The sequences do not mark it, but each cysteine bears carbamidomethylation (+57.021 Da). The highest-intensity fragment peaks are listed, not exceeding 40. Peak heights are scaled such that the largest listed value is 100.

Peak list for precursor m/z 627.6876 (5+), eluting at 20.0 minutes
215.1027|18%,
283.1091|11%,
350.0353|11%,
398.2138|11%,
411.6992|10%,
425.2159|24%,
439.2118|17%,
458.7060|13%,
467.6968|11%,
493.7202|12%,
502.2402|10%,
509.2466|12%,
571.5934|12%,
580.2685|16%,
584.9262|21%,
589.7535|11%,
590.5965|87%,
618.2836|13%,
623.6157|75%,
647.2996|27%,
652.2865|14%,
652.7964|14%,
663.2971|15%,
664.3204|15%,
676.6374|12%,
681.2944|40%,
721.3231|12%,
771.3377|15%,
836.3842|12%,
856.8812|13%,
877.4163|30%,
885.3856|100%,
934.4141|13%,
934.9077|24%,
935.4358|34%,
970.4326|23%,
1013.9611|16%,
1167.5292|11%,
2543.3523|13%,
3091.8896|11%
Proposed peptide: DVANHSGPVGSSSAVGGNTHHGSADATHEHNK
Estimated confidence: probable
Not ruled out: n/a
PTMs: none | Chemical formula: C126H192N46O49 | Calculated mass: 3133.3946 Da | Error: +2.2 ppm | Matched intensity: 71% | Bonds covered: 12 of 31 | Protein's organism: Ramazzottius varieornatus | Precursor neutral mass: 3133.402 Da | Stretches of unproven order: D1-V2, A3-G7, P8-V9, G10-S12, G17-N18, T19-H20, H21-T27, H28-E29, H30-K32
Labelled peaks:
215.1027|18% [b2],
283.1091|11% [none],
350.0353|11% [none],
398.2138|11% [y3],
411.6992|10% [none],
425.2159|24% [none],
439.2118|17% [b9 2+],
458.7060|13% [none],
467.6968|11% [y8-NH3 2+],
493.7202|12% [none],
502.2402|10% [b11-H2O 2+],
509.2466|12% [y4-H2O],
571.5934|12% [y16 3+],
580.2685|16% [none],
584.9262|21% [none],
589.7535|11% [b13-NH3 2+],
590.5965|87% [y17 3+],
618.2836|13% [none],
623.6157|75% [y18 3+],
647.2996|27% [y19 3+],
652.2865|14% [y12 2+],
652.7964|14% [none],
663.2971|15% [b7-H2O],
664.3204|15% [y5],
676.6374|12% [none],
681.2944|40% [b7],
721.3231|12% [none],
771.3377|15% [y14 2+],
836.3842|12% [none],
856.8812|13% [y16 2+],
877.4163|30% [b9],
885.3856|100% [y17 2+],
934.4141|13% [y8-NH3],
934.9077|24% [y18 2+],
935.4358|34% [none],
970.4326|23% [y19 2+],
1013.9611|16% [y20 2+],
1167.5292|11% [none],
2543.3523|13% [none],
3091.8896|11% [none]

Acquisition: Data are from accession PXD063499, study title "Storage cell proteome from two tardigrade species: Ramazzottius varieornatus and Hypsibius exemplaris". Organisms in this study: Ramazzottius varieornatus and Hypsibius exemplaris. Sample details: material: storage cells; treatment: starved 48 h. Peptides were produced with trypsin as the protease. For these measurements the instrument was Orbitrap Exploris 480 and fragmentation was done by HCD.